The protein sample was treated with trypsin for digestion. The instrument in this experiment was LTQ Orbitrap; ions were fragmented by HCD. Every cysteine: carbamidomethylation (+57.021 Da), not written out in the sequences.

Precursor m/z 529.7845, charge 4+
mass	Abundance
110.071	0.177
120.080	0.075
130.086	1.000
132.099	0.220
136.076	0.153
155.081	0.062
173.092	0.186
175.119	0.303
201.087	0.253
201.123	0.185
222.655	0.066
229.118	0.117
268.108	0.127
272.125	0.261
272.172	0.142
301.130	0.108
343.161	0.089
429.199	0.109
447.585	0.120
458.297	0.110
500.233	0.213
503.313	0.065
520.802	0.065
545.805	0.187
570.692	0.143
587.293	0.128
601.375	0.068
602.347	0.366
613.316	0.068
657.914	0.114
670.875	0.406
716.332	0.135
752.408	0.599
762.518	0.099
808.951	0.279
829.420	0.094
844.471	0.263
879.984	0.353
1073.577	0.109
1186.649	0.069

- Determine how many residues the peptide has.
  The peptide has 17 residues.

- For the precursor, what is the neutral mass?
  Mass (neutral) 2115.109 Da, computed as (m/z − 1.00728) × 4.

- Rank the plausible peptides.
  #1 (me2)-EAEAAIYHLQLFEELRR	fairly confident

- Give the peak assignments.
  130.086 [a1], 752.408 [y11++], 670.875 [y10++], 602.347 [y9++], 879.984 [y14++], 175.119 [y1], 808.951 [y12++], 844.471 [y13++], 272.125 [internal AEA], 201.087 [internal AE], 500.233 [b5], 545.805 [y8++], 173.092 [internal AE-CO], 201.123 [a2], 110.071 [imm(H)], 136.076 [imm(Y)], 447.585 [y10+++], 229.118 [b2], 1073.577 [y8-NH3], 429.199 [b4], 301.130 [internal YH], 343.161 [internal AEAA], 120.080 [imm(F)], 1186.649 [y9-NH3], 613.316 [b6], 222.655 [y3++]

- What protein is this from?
  Pyruvate kinase PKM (Pkm, P52480), residues 384 to 400.

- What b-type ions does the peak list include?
  b2, b4, b5 and b6.

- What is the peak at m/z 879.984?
  The peak at m/z 879.984 is y14++: the last 14 residues (AAIYHLQLFEELRR), charge 2+.

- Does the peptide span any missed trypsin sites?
  The enzyme failed to cut after R16, giving a count of 1.